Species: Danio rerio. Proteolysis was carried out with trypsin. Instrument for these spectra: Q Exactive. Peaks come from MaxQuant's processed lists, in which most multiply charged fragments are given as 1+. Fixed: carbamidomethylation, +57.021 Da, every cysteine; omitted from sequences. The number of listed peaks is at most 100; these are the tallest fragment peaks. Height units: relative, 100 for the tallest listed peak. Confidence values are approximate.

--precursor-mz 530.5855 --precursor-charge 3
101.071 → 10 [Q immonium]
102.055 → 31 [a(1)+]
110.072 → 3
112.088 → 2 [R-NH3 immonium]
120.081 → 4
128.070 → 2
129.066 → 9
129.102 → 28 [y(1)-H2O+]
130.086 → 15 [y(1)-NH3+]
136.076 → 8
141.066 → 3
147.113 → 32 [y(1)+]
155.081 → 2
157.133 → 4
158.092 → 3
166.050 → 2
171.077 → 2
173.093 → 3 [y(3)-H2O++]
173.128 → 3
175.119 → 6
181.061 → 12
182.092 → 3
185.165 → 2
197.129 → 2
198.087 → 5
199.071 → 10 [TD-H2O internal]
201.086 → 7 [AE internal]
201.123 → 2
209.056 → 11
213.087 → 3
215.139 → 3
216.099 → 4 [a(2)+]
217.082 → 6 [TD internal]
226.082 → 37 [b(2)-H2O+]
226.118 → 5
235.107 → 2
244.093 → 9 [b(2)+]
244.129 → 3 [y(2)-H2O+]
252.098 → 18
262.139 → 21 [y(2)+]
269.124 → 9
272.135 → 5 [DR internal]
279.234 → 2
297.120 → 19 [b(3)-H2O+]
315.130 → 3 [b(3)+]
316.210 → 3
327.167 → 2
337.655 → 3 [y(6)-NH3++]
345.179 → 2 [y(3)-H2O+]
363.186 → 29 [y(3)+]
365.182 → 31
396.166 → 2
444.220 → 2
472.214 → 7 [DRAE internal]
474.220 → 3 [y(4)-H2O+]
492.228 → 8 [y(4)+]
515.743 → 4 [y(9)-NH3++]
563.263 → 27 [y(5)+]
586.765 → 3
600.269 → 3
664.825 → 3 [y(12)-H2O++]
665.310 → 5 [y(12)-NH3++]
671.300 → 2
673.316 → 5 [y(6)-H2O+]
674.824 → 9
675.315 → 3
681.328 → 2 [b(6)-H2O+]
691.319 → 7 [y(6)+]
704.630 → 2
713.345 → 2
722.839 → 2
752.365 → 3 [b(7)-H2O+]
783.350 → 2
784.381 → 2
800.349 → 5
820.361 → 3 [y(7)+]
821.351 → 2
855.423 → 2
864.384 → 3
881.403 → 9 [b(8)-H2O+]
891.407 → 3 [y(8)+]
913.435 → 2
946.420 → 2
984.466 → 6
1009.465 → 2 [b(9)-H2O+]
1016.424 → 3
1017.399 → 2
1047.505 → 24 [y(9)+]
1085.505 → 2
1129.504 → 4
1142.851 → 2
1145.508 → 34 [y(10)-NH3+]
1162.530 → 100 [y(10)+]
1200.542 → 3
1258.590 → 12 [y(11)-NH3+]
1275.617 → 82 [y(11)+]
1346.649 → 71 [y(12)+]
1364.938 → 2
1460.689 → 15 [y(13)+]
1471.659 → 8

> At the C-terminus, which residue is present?
Lysine, symbol K.

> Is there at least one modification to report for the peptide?
No.

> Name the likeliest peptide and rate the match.
ENALDRAEQAETDK, almost certain, 99%

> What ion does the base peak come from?
The ion y(10)+ accounts for m/z 1162.530: the last 10 residues (DRAEQAETDK), charge 1+.

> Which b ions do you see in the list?
b2 and b3.